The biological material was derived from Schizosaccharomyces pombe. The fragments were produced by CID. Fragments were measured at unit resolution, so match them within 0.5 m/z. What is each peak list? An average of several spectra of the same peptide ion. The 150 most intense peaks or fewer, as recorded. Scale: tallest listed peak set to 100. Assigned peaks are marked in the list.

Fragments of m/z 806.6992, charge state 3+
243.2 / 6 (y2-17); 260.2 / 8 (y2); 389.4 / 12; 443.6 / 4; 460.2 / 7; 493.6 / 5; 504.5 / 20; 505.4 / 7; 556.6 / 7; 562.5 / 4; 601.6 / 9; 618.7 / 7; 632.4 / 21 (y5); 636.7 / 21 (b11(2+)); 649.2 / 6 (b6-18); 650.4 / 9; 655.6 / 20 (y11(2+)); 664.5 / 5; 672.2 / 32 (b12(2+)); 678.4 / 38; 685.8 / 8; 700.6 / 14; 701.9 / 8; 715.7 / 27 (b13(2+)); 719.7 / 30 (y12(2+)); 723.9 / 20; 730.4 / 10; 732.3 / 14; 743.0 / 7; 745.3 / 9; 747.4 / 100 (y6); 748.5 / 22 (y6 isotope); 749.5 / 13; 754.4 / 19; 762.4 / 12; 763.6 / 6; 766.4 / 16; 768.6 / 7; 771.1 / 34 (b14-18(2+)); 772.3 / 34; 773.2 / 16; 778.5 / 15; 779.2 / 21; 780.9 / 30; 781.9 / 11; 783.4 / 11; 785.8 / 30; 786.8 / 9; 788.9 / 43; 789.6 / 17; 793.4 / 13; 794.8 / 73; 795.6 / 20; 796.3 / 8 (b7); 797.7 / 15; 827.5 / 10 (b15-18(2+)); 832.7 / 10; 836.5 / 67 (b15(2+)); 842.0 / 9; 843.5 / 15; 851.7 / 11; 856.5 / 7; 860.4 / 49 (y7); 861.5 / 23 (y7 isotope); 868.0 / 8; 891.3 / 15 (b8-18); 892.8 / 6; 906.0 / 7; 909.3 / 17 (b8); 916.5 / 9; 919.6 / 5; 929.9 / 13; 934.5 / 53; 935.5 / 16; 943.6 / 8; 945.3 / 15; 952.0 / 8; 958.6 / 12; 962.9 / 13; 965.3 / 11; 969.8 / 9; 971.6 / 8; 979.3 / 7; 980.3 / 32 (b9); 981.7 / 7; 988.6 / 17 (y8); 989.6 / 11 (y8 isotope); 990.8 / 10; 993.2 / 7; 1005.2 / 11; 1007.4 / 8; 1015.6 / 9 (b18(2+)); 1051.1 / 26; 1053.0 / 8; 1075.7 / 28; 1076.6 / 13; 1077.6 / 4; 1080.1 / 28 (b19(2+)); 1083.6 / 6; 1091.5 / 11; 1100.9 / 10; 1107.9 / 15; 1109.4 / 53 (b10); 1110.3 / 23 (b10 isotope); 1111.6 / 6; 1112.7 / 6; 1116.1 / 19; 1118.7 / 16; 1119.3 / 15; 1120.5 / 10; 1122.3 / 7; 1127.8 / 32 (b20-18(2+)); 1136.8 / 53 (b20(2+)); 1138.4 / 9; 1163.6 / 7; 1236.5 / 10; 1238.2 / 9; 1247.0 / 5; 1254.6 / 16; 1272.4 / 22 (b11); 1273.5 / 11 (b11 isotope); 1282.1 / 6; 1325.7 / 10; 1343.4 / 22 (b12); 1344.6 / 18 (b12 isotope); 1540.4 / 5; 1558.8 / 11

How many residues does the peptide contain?
Residues: 21.

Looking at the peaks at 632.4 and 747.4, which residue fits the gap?
The spacing of 115.0 matches aspartate (D), whose residue mass is 115.0.

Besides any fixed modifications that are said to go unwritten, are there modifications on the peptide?
The answer is no.

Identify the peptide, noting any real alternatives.
TSSFEDELAEYASQLDQDEIK
Confidence: 99%

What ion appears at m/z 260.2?
m/z 260.2 represents y2, namely the last 2 residues (IK), charge 1+.

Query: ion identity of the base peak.
The ion y6 gives the peak at m/z 747.4; it corresponds to the last 6 residues (DQDEIK), charge 1+.

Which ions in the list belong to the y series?
y2, y5, y6, y7, y8, y11 and y12.